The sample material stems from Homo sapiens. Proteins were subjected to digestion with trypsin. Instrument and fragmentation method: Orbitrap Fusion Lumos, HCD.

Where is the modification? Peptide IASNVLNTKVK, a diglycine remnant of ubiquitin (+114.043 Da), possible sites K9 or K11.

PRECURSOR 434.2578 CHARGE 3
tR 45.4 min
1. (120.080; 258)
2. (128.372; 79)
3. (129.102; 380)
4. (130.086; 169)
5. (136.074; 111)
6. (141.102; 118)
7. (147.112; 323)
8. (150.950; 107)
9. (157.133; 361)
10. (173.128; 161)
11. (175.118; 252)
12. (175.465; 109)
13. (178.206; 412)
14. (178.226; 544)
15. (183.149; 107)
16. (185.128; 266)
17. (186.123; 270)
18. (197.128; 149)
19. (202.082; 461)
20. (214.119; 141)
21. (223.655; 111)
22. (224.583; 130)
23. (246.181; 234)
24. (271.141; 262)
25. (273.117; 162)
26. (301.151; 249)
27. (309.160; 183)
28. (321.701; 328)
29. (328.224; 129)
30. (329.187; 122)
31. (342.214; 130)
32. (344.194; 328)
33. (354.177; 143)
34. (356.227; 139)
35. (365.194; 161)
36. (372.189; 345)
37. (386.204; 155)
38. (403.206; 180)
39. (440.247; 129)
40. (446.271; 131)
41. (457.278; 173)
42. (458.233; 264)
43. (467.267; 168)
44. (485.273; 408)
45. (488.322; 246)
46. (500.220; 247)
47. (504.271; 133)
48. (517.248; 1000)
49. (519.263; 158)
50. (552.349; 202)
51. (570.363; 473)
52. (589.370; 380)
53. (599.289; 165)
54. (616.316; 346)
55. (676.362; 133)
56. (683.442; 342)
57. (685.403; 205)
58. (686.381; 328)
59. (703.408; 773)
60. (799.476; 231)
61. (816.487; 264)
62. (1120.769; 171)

Answer: K9 (IASNVLNTK(gg)VK). Placement on K9 fits y1 at 147.112 and y2 at 246.181; placement on K11 does not.

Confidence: 99%
Identified fragments: 129.102 (y1-H2O), 130.086 (y1-NH3), 147.112 (y1), 157.133 (a2), 185.128 (b2), 246.181 (y2), 273.117 (int(ASN)), 301.151 (int(SNV)), 372.189 (int(ASNV)), 386.204 (b4), 457.278 (a5), 458.233 (int(NTK(gg))), 467.267 (b5-H2O), 485.273 (b5), 488.322 (y3), 589.370 (y4), 685.403 (y5-H2O), 686.381 (y5-NH3), 703.408 (y5), 799.476 (y6-NH3), 816.487 (y6)